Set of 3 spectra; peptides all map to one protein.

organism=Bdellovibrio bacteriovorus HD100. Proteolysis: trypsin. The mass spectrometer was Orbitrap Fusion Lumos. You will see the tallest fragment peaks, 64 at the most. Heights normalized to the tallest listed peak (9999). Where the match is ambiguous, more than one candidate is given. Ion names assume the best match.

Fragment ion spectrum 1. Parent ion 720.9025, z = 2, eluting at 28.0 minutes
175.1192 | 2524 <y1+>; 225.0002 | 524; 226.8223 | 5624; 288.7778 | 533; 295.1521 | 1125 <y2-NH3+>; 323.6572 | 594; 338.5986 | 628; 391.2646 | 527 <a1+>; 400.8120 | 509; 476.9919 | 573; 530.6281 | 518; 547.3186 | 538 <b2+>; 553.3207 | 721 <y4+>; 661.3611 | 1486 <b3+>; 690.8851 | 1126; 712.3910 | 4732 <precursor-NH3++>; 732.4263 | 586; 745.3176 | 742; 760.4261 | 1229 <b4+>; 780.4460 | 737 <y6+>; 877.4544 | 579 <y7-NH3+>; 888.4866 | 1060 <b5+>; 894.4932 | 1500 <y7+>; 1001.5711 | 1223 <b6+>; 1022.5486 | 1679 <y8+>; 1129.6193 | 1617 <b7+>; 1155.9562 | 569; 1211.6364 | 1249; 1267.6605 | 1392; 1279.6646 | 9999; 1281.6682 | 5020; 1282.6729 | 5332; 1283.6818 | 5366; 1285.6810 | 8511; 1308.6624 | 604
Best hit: [TMTpro]-NQNVQLQHR (0.99)

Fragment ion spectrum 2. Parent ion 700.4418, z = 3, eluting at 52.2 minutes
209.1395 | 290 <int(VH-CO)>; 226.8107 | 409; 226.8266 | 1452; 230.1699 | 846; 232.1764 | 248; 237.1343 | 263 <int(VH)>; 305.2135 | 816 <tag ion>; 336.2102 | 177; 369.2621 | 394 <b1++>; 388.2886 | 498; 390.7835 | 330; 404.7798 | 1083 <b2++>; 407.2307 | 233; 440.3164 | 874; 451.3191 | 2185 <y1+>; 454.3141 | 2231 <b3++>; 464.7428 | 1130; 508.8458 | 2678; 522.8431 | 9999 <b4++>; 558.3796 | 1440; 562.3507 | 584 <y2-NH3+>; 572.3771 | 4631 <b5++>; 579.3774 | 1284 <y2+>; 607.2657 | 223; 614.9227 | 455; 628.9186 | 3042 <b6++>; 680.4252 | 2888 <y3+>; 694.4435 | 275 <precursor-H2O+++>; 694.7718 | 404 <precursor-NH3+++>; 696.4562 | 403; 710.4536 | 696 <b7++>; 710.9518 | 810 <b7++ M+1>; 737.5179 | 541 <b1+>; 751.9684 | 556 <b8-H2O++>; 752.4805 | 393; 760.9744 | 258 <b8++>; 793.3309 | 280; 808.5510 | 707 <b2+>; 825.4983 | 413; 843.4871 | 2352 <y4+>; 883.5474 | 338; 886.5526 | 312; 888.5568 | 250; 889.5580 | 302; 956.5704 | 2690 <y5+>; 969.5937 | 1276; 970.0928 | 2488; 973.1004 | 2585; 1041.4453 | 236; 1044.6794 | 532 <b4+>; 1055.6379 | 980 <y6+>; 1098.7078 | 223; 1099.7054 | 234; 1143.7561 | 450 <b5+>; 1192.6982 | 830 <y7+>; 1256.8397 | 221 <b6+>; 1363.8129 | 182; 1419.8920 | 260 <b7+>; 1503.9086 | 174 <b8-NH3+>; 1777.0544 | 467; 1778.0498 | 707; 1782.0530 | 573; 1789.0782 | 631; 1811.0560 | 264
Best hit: [TMTpro]-K[TMTpro]AVHVLYTQK[TMTpro] (0.99)

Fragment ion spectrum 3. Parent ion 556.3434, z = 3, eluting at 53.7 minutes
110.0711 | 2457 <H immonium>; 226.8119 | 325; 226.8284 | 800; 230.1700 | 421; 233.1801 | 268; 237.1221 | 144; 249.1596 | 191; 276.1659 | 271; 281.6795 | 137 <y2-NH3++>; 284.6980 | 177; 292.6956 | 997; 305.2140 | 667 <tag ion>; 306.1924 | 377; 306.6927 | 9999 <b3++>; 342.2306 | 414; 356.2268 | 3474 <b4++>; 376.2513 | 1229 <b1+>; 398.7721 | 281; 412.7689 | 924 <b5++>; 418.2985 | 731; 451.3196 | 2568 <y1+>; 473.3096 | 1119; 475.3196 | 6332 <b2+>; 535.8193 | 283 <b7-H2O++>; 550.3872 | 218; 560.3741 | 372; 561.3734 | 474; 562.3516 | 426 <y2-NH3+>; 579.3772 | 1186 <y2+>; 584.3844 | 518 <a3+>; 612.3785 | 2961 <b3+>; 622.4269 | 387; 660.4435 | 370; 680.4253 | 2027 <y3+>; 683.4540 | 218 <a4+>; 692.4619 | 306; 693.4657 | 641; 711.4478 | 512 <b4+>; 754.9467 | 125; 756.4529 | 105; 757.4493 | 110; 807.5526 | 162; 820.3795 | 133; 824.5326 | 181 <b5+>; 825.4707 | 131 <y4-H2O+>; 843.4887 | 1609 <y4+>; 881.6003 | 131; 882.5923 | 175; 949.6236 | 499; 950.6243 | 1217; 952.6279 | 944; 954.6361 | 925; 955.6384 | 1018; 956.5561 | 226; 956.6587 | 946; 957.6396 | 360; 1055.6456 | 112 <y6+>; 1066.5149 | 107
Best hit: [TMTpro]-AVHVLYTQK[TMTpro] (0.99)

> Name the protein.
Swiss Army Knife 2H phosphoesterase domain-containing protein (Bd2054, Q6MLF7).

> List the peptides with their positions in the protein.
NQNVQLQHR (73-81), KAVHVLYTQK (150-159), AVHVLYTQK (151-159).

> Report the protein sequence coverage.
Coverage = 19/209 residues = 9%.